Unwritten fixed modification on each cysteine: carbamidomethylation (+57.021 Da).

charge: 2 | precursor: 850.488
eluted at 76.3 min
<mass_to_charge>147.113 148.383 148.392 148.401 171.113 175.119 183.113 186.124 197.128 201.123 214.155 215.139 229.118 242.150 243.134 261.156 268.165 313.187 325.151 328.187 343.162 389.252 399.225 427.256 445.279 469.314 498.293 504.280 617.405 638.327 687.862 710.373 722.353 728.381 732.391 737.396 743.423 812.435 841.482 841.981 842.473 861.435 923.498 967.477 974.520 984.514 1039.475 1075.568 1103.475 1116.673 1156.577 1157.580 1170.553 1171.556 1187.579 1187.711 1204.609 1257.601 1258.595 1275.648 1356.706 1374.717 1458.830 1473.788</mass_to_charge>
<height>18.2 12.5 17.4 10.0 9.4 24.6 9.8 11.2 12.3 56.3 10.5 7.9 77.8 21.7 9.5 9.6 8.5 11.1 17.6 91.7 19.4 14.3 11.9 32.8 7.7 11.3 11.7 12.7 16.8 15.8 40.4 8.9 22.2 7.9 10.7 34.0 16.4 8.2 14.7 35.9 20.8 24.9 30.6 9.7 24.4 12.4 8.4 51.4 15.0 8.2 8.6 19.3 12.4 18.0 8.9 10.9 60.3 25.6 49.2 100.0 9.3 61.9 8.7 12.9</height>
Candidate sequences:
1. QLAAEAEELKPLFLK (90%)
Chemical formula: C79H130N18O23; Matched intensity: 11%; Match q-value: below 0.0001; Order not fixed by the main ion series: Q1-L2, A4-E5, E7-K10, P11-L14
Assigned peaks:
- 147.113: y1
- 617.405: y5
- 1116.673: y9
- 1187.711: y10
- 1458.830: y13
- 242.150: b2
- 313.187: b3
- 214.155: a2
- 841.482: precursor-H2O++
- 841.981: precursor-NH3++
Probable co-eluting peptide: DIVVAETLEDLDKNK (2+), giving b2 229.118, y2 261.156, b3 328.187, y3 389.252, b4 427.256, b5 498.293, y4 504.280, b7 728.381, y6 732.391, y7 861.435, y8 974.520, y9 1075.568, y10 1204.609, y11 1275.648, y12 1374.717, y13 1473.788

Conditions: Sampled organism(s): Cricetulus griseus. A non-antibody-producing CHO-K1GS cell line was grown in shake flasks to compare the proteome of exponential and stationary growth phases. Cells were harvested at 96 h (exponential, n = 4 flasks) and at 168 h (stationary, n = 4 flasks) after seeding. Sample conditions: strain: CHO-K1GS (non-antibody producing); material: cell pellet; medium: CD FortiCHO with 4 mM L-glutamine; treatment: cycloheximide before harvest; dose: 100 µg/ml for 5 min; time: 96 h (exponential phase). The proteins were cleaved with trypsin. Peptides were fragmented with HCD and the spectra were recorded on Orbitrap Eclipse.